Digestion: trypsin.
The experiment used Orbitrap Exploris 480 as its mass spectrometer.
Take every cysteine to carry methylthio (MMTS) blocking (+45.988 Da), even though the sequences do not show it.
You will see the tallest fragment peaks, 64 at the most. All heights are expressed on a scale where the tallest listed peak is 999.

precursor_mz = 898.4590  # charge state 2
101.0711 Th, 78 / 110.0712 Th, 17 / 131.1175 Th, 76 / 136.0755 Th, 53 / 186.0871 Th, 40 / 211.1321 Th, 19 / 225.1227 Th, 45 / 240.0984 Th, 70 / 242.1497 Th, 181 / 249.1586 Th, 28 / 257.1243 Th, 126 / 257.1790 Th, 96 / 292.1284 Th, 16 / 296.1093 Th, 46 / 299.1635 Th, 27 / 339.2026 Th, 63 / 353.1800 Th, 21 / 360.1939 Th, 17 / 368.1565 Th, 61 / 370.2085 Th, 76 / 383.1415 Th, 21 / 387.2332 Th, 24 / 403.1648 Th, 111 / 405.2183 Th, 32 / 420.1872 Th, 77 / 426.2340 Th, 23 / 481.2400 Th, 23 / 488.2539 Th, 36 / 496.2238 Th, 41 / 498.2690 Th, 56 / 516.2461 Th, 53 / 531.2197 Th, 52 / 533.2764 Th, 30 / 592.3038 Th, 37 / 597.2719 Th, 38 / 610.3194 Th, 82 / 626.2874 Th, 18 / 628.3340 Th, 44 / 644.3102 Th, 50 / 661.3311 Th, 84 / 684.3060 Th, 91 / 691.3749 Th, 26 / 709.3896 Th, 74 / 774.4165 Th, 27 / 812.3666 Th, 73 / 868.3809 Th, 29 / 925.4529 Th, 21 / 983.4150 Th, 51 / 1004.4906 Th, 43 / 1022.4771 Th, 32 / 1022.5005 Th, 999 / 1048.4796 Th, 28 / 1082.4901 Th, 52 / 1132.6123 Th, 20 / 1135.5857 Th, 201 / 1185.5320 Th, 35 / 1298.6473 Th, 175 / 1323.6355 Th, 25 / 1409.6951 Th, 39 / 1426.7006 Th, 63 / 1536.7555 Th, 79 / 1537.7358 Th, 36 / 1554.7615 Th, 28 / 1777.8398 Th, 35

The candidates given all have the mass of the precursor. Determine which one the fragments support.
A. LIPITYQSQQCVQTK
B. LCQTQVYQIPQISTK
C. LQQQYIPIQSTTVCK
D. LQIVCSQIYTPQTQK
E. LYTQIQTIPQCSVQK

Answer: C
b and y ions with a match: 0 for A, 0 for B, 16 for C, 2 for D and 0 for E.

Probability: 99%
Identified fragments:
ion	m/z
y2	296.1093
y4	496.2238
y5	597.2719
y6	684.3060
y7	812.3666
y8	925.4529
y9	1022.5005
y10	1135.5857
y11	1298.6473
y12	1426.7006
y13	1554.7615
b2	242.1497
b3	370.2085
b4	498.2690
b5	661.3311
b6	774.4165
y9-18	1004.4906
y12-17	1409.6951
y13-18	1536.7555
y13-17	1537.7358
b2-17	225.1227
b3-17	353.1800
b4-17	481.2400
b5-17	644.3102
int. QQ	257.1243
int. QY	292.1284
int. PIQ	339.2026
int. QQY	420.1872
int. PIQS	426.2340
int. PIQSTT	628.3340
Q immonium	101.0711
Y immonium	136.0755